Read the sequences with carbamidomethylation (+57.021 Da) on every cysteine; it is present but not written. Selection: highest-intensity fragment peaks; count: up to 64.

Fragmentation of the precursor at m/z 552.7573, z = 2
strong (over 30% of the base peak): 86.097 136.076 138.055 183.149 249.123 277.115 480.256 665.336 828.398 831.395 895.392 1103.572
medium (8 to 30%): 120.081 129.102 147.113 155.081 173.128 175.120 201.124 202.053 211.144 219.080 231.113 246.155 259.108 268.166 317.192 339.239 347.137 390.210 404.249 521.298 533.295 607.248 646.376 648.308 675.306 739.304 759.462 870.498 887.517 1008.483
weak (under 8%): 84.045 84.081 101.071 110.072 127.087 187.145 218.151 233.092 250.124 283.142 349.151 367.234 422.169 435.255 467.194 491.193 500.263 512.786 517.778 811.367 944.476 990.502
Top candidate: EFYNAYAAR
Certainty: 0.99
Runners-up: none close
Molecular formula: C51H69N13O15
Error: -3.2 ppm
Backbone bonds with an ion: 6 of 8
Order not fixed by the main ion series: E1-F2, N4-A5
Fragment ions: E-H2O immonium (84.045) | F immonium (120.081) | Y immonium (136.076) | y1 (175.120) | y2 (246.155) | a2 (249.123) | b2-H2O (259.108) | b2 (277.115) | y3 (317.192) | int YNA (349.151) | b3-H2O (422.169) | y4 (480.256) | b5-H2O (607.248) | y6-NH3 (648.308) | y6 (665.336) | y7-NH3 (811.367) | y7 (828.398)

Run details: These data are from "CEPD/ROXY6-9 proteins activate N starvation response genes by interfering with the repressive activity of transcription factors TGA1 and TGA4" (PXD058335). The sample under study is from Arabidopsis thaliana. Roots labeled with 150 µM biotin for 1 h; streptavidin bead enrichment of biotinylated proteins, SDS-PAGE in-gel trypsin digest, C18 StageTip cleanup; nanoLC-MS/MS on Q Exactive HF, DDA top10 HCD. Sample details: strain: Col-0; material: root; treatment: biotin 150 µM, 1 h; extract: streptavidin pull-down of biotinylated proteins. Proteolysis was carried out with trypsin. Acquisition was done on Q Exactive HF. Multiply charged fragments may be listed at their singly charged m/z, since the data were charge-deconvoluted.